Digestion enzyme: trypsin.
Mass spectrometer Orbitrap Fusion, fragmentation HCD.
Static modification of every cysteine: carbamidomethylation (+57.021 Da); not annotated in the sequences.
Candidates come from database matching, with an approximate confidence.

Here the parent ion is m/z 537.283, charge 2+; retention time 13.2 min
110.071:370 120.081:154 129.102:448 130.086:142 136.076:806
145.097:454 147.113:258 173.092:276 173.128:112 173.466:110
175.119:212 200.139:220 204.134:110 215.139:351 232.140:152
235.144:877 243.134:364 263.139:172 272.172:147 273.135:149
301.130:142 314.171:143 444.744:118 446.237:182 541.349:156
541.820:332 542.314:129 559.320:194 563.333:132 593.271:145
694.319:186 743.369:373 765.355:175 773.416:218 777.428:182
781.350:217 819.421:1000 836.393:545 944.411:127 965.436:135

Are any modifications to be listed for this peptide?
None.

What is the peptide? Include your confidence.
TAQDVINNAK, 0.99

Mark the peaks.
129.10 = y1-H2O, 130.09 = y1-NH3, 145.10 = a2, 147.11 = y1, 173.09 = b2, 200.14 = y2-H2O, 446.24 = y4, 559.32 = y5, 773.42 = y7